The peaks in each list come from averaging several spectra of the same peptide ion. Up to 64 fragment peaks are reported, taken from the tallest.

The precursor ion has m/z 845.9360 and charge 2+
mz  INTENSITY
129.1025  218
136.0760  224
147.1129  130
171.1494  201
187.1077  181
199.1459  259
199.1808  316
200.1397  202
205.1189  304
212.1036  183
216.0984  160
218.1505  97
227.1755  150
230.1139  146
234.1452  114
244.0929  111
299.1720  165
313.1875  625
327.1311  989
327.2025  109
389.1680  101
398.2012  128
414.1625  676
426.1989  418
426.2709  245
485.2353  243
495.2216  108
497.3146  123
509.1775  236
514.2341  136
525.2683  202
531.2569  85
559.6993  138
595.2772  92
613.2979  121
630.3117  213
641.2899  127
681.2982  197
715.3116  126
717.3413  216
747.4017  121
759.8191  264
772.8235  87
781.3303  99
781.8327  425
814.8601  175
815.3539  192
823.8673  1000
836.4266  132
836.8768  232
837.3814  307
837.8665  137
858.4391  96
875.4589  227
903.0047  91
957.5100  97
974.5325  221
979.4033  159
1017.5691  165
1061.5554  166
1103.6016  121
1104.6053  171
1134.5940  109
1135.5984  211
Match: VVNIASYQVSPNDVVS (near certain)
Calculated monoisotopic mass: 1689.8574 Da
From protein: Small ribosomal subunit protein uS4 (rpsD, P0A7V8)
Location: 129-144
Residues whose order the peaks leave open: S6-Y7, P11-V14, V15-S16
Identified fragments: {"205.1189": "y(2)", "630.3117": "y(6)", "717.3413": "y(7)", "199.1459": "b(2)", "313.1875": "b(3)", "426.2709": "b(4)", "497.3146": "b(5)", "747.4017": "b(7)", "875.4589": "b(8)", "974.5325": "b(9)", "1061.5554": "b(10)", "187.1077": "y(2)-H2O", "858.4391": "b(8)-NH3", "957.5100": "b(9)-NH3", "171.1494": "a(2)", "299.1720": "internal NIA", "327.1311": "internal PND", "327.2025": "internal VNI", "398.2012": "internal VSPN", "414.1625": "internal SPND", "426.1989": "internal PNDV", "525.2683": "internal PNDVV", "136.0760": "imm. Y"}

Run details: Sample origin: Escherichia coli. The peptide ions were fragmented by HCD.